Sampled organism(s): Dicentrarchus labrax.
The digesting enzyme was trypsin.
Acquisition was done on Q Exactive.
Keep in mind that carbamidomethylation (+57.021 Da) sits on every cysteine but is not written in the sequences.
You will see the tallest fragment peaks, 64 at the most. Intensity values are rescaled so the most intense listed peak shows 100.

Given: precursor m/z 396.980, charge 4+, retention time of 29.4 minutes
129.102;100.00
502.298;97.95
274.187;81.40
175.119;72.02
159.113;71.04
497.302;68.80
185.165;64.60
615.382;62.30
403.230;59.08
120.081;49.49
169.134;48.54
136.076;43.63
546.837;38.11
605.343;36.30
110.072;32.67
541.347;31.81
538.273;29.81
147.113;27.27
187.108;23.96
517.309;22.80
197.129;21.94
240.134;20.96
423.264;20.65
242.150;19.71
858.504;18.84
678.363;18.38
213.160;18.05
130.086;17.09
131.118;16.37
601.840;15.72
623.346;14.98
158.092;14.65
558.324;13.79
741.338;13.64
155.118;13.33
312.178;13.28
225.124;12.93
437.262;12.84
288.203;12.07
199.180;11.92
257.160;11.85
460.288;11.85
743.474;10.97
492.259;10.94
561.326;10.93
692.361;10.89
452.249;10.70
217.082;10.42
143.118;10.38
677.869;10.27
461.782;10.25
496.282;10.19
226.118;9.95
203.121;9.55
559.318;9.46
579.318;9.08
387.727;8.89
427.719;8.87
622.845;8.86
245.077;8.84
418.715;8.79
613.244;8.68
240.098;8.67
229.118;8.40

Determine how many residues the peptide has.
Length: 13 residues.

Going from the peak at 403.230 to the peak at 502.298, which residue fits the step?
The interval measures 99.068 and matches valine (V), residue mass 99.068.

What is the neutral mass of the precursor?
(m/z − 1.00728) × 4 = 1583.891 Da.

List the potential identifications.
VLQEKEDKLVEVR
Chance of being right: 99%

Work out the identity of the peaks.
158.092 y1-NH3, 175.119 y1, 185.165 a2, 213.160 b2, 257.160 y2-NH3, 274.187 y2, 403.230 y3, 452.249 b4-H2O, 502.298 y4, 558.324 y9 2+, 615.382 y5, 622.845 y10 2+, 677.869 y11-H2O 2+, 678.363 y11-NH3 2+, 743.474 y6, 858.504 y7

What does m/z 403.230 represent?
At m/z 403.230: y3, corresponding to the last 3 residues (EVR), charge 1+.

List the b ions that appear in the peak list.
b2.

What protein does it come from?
Hydroxy-delta-5-steroid dehydrogenase, 3 beta- and steroid delta-isomerase (hsd3b7, A0A8C4ES60), residues 26 to 38; number of other genes with the same peptide: 1.